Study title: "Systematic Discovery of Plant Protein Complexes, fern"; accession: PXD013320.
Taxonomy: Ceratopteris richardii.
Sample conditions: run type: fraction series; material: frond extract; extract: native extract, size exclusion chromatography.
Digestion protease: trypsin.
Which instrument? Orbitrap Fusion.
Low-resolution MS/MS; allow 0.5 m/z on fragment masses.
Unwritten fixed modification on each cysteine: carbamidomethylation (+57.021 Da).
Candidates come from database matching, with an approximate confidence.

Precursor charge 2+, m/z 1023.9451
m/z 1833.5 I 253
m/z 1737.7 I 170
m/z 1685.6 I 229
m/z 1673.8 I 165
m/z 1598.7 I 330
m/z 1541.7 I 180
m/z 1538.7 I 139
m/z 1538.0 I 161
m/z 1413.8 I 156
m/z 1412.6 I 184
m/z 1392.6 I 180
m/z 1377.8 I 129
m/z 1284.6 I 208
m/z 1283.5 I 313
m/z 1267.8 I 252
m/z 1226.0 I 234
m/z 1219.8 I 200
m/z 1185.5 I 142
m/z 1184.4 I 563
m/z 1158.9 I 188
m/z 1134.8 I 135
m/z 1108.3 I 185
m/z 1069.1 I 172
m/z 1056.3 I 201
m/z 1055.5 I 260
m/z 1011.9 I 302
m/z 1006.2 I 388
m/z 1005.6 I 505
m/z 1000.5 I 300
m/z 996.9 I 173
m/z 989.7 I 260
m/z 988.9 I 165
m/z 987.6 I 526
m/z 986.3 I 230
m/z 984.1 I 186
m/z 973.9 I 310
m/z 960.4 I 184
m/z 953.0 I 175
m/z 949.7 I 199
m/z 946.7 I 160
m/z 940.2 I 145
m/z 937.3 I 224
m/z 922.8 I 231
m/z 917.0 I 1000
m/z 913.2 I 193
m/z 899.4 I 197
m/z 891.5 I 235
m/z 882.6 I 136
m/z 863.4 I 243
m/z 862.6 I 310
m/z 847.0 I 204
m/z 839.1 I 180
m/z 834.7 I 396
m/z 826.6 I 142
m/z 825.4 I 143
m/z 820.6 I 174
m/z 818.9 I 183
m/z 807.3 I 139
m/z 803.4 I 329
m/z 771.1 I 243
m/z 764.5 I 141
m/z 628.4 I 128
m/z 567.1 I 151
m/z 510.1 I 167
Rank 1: TLFSGEEVEDDEWAEYK - 0.99
Mods: none
Formula: C91H127N19O35
Precursor error: +0.7 ppm
Matched intensity: 30%
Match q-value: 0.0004
Order not fixed by the main ion series: T1-L2, E12-W13, A14-E15, Y16-K17
Fragment ions: 510.1 y4, 825.4 y6, 940.2 y7, 1055.5 y8, 1184.4 y9, 1283.5 y10, 1412.6 y11, 1541.7 y12, 1598.7 y13, 1685.6 y14, 917.0 y15^2+, 764.5 b7, 1737.7 b15, 807.3 y6-H2O, 1185.5 y9 isotope, 1284.6 y10 isotope, 1413.8 y11 isotope